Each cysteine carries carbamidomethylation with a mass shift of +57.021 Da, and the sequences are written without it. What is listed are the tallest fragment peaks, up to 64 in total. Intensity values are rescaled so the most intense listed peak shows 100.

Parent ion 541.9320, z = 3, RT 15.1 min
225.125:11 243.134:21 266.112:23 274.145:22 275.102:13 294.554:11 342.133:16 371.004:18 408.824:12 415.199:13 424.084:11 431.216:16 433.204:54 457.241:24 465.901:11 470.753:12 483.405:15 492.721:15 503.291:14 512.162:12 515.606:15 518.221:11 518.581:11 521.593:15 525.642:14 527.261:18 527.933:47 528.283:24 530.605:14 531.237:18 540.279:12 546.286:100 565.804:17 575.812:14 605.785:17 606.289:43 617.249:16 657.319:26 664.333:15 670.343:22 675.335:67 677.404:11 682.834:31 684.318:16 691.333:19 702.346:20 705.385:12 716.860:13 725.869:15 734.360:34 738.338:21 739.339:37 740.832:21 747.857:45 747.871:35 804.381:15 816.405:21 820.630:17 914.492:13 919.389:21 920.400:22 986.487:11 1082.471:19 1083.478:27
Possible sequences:
* IEK[+43.0058]KYDEELEER - 0.70
* IEKK[+43.0058]YDEELEER - 0.15
Fragment ions under the best match: 433.20 -> y3 +EER, 546.29 -> y4 +L, 675.34 -> y5 +E, 804.38 -> y6 +E, 919.39 -> y7 +D, 1082.47 -> y8 +Y, 605.79 -> y9^2+ +K, 691.33 -> y10^2+ +K[+43.0058], 243.13 -> b2 +IE, 705.39 -> b5 +K[+43.0058]KY, 415.20 -> y3-H2O, 528.28 -> y4-H2O, 657.32 -> y5-H2O, 225.13 -> b2-H2O, 531.24 -> b8-NH3^2+, 920.40 -> y7 isotope

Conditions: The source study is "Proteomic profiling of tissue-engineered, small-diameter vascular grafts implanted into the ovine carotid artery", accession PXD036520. Taxon: Ovis aries. Protein digestion was performed with trypsin. The peptides were measured on timsTOF Pro.